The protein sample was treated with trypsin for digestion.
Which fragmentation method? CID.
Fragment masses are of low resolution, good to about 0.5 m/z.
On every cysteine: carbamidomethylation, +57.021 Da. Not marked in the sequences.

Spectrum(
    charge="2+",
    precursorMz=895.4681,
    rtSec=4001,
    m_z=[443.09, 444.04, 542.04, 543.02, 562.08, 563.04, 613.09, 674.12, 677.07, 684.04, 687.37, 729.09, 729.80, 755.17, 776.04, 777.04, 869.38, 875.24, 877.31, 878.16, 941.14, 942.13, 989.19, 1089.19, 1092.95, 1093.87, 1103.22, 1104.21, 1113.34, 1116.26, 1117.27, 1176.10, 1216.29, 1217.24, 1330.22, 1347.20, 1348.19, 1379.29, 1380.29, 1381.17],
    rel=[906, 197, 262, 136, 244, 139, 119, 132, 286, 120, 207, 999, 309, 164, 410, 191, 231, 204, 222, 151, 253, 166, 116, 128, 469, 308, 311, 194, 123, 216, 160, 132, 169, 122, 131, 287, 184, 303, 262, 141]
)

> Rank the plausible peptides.
TPLVYLNNVVDGCVAR (high, 99%)

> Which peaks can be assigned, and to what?
776.04 [y7], 1103.22 [y10], 1379.29 [y12], 677.07 [y6], 1380.29 [y12 isotope], 562.08 [y5], 687.37 [b6], 875.24 [y8], 1104.21 [y10 isotope], 777.04 [y7 isotope], 1216.29 [y11], 1113.34 [b10], 1217.24 [y11 isotope], 989.19 [y9]

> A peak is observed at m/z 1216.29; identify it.
mz=1216.29; ion=y11; description=the last 11 residues (LNNVVDGCVAR), charge 1+

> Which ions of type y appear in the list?
y5, y6, y7, y8, y9, y10, y11 and y12.